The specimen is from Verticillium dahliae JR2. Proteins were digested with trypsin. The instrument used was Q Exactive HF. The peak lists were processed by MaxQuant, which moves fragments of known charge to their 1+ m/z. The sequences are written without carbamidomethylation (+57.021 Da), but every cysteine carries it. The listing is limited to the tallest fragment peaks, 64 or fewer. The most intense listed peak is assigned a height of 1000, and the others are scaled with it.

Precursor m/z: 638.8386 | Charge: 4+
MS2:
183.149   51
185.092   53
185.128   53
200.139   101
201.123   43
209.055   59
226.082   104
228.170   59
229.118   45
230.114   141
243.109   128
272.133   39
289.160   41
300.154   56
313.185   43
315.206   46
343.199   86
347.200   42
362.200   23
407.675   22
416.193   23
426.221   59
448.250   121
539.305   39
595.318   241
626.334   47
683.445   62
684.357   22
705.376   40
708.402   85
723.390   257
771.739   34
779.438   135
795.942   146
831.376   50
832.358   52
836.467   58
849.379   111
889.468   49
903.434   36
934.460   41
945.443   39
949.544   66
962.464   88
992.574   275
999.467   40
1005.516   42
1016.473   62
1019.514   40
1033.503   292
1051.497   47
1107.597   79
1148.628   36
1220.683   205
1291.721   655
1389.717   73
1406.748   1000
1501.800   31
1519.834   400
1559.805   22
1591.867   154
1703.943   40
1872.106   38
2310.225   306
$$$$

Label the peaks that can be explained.
y2+ (289.160) | y3+ (426.221) | y4+ (539.305) | y5+ (626.334) | y6+ (723.390) | y6++ (362.200) | y7+ (836.467) | y8+ (992.574) | y9+ (1107.597) | y10+ (1220.683) | y11+ (1291.721) | y12+ (1406.748) | y13+ (1519.834) | y14++ (795.942) | y15+ (1703.943) | y20+ (2310.225) | b2+ (243.109) | b7+ (849.379) | b8+ (962.464) | b9+ (1033.503) | y2-NH3+ (272.133) | y6-H2O+ (705.376) | y12-NH3+ (1389.717) | y13-H2O+ (1501.800) | b2-NH3+ (226.082) | b7-H2O+ (831.376) | b7-NH3+ (832.358) | b7-H2O++ (416.193) | b8-NH3+ (945.443) | b9-NH3+ (1016.473) | a9+ (1005.516) | internal PS (185.092) | internal LA (185.128) | internal SL (201.123) | internal ID (229.118) | internal QT (230.114) | internal AID (300.154)

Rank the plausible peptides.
{"NQTDRFSLAIDAIDRIPSLHNR": "99%"}

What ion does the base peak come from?
What appears at m/z 1406.748 is y12+, namely the last 12 residues (DAIDRIPSLHNR), charge 1+.